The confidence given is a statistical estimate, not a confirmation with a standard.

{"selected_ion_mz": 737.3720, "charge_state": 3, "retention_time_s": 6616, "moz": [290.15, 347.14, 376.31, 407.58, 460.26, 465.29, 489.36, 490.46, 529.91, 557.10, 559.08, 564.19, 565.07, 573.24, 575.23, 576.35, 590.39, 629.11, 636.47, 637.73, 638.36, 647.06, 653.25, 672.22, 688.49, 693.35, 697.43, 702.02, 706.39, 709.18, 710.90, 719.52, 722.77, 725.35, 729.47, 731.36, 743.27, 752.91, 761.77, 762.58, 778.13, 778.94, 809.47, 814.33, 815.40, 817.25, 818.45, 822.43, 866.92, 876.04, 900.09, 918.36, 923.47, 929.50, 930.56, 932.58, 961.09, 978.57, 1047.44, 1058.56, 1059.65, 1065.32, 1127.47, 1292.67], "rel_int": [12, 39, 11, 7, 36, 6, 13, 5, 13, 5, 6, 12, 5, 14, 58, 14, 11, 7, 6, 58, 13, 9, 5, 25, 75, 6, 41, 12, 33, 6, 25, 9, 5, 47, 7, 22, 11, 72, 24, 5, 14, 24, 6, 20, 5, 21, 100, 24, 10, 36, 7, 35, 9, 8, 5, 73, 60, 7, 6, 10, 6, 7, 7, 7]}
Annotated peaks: {"y2 +DR": 290.15, "y3 +G": 347.14, "y4 +L": 460.26, "y5 +D": 575.23, "y7 +EL": 817.25, "y8 +T": 918.36, "y9 +F": 1065.32, "b3 +(+229.16)-IDT": 559.08, "b4 +I": 672.22, "b5 +A": 743.27, "b6 +A": 814.33, "b7 +D": 929.50, "b8 +E": 1058.56, "b8(2+)": 529.91, "b9(2+) +S": 573.24, "b10 +F": 1292.67, "b10(2+)": 647.06, "b11(2+) +T": 697.43, "b12(2+) +E": 761.77, "b13(2+) +L": 818.45, "b14(2+) +D": 876.04, "b15(2+) +L": 932.58, "b16(2+) +G": 961.09, "y5-18": 557.10, "y9-18": 1047.44, "b9-18": 1127.47, "b9-18(2+)": 564.19, "b10-18(2+)": 637.73, "b12-18(2+)": 752.91, "b13-18(2+)": 809.47, "b14-18(2+)": 866.92, "b15-18(2+)": 923.47, "y6 or b11-18(2+)": 688.49, "b5-18 or y13-18(2+)": 725.35, "p-18(3+)": 731.36, "y5 isotope": 576.35, "b6 isotope": 815.40, "b7 isotope": 930.56, "b8 isotope": 1059.65}
Proposed peptide: (+229.16)-IDTIAADESFTELDLGDR [99%]
Mods: a TMT 6/10/11-plex tag on the N-terminus
Elemental formula: C92[13C]4H153N22[15N]O36
Error: -0.5 ppm
Explained intensity: 79%
Bond coverage: 14 of 17
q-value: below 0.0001
Observed mass: 2209.094 Da

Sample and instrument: Organism: Mus musculus. The peptides result from digestion with trypsin. Precursors were fragmented using CID. Fragment tolerance: 0.5 m/z.